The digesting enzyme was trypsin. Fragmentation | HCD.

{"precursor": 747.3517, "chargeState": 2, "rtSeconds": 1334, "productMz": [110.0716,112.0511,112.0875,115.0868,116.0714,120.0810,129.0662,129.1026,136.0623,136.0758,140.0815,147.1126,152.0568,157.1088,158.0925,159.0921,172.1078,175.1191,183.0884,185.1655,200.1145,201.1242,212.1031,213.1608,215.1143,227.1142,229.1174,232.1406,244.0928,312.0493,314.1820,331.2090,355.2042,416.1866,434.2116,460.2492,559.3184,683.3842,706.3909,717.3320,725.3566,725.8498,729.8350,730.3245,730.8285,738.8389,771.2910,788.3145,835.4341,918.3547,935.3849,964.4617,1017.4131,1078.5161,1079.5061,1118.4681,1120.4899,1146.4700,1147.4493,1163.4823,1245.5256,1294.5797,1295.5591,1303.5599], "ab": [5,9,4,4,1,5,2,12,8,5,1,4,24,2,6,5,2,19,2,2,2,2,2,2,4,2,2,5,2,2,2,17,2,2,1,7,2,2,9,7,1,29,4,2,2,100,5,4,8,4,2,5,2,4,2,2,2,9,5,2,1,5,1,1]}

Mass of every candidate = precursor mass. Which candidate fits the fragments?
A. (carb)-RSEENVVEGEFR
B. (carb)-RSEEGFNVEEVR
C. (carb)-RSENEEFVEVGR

Answer: C

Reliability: high
Peak assignments:
ion	m/z
y1	175.1191
y2	232.1406
y3	331.2090
y4	460.2492
y5	559.3184
y6	706.3909
y7	835.4341
y8	964.4617
y9	1078.5161
y11	1294.5797
b1	200.1145
b3	416.1866
b6	788.3145
b7	935.3849
b9	1163.4823
y1-H2O	157.1088
y1-NH3	158.0925
y2-NH3	215.1143
y3-NH3	314.1820
b6-NH3	771.2910
b7-NH3	918.3547
b8-NH3	1017.4131
b9-NH3	1146.4700
b10-NH3	1245.5256
precursor-NH3(2+)	738.8389
VE-CO internal	201.1242
VE internal	229.1174
EN internal	244.0928
imm. R-NH3	112.0875
imm. F	120.0810